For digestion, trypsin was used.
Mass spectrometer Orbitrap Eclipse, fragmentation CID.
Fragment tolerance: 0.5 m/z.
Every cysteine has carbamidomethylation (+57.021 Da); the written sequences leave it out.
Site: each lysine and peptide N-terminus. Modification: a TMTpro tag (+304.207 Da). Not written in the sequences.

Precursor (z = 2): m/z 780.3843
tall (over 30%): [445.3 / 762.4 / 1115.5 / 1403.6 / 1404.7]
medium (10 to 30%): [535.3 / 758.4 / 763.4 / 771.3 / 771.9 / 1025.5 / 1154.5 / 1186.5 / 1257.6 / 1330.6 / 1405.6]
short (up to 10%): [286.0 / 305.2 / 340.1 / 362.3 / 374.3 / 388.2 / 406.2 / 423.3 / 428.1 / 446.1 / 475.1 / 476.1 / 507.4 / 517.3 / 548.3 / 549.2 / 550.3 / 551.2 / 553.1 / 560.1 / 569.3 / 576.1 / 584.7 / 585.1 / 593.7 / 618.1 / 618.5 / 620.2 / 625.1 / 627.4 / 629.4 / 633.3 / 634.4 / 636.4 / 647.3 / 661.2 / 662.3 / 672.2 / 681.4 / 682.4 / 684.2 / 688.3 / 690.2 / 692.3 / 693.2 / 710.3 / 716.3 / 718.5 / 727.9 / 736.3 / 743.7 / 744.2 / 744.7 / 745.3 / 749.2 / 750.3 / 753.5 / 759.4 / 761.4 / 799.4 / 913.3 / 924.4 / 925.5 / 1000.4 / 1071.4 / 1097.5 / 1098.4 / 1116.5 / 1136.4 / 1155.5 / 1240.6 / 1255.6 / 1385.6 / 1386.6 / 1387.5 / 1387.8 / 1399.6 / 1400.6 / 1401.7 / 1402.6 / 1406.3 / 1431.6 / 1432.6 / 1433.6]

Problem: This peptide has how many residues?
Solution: Its length is 11 residues.

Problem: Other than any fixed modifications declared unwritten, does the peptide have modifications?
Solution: No reportable modification.

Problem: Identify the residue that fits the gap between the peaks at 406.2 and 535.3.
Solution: Between the peaks lies a gap of 129.1, matching glutamate (E), for which the residue mass is 129.0.

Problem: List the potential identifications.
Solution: TETYNSDAAQR
Match probability: 99%

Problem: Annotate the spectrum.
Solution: 374.3 y3, 406.2 b1, 445.3 y4, 446.1 y4 isotope, 507.4 a2, 535.3 b2, 618.5 b3-H2O, 636.4 b3, 647.3 y6, 744.2 y7-NH3, 761.4 y7, 799.4 b4, 913.3 b5, 924.4 y8, 925.5 y8 isotope, 1000.4 b6, 1025.5 y9, 1097.5 b7-H2O, 1098.4 b7-NH3, 1115.5 b7, 1116.5 b7 isotope, 1154.5 y10, 1155.5 y10 isotope, 1186.5 b8, 1257.6 b9, 1385.6 b10, 1386.6 b10 isotope

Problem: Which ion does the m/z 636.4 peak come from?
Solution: You are looking at b3 at m/z 636.4, which corresponds to the first 3 residues (TET), charge 1+.

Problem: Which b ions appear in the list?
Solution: b1, b2, b3, b4, b5, b6, b7, b8, b9 and b10.